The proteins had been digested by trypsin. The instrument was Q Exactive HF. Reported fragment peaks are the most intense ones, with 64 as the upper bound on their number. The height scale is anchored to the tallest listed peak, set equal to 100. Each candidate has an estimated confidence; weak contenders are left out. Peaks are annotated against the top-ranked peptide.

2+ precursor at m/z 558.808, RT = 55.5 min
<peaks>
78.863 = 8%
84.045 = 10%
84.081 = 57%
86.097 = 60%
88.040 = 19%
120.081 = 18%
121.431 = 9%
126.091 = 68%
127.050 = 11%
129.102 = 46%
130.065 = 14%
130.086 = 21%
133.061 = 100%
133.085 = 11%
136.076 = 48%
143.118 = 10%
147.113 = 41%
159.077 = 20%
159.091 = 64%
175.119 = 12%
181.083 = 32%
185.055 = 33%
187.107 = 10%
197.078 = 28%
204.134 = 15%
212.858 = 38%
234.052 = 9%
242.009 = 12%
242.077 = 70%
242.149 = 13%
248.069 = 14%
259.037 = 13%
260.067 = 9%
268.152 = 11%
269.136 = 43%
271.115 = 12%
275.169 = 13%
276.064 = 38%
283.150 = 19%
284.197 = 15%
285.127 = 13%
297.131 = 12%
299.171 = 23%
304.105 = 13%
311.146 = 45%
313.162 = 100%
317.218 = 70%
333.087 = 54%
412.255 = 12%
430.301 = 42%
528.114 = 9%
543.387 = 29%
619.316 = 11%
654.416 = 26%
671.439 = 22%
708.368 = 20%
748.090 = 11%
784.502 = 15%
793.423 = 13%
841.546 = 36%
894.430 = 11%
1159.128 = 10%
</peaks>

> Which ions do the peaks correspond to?
317.218 → y2
126.091 → K(ac)-NH3 immonium
86.097 → L/I immonium
84.081 → K-NH3 immonium
333.087 → b3
129.102 → y1-H2O
430.301 → y3
147.113 → y1
276.064 → b2
841.546 → y7
543.387 → y4
654.416 → y5-NH3
299.171 → internal-GLQ
671.439 → y5
130.086 → y1-NH3
88.040 → a1
248.069 → a2
412.255 → internal-GLQI
143.118 → K(ac) immonium
84.045 → Q-NH3 immonium

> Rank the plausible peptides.
DC[Carbamidomethyl]GLQILK[Acetyl]K (very strong)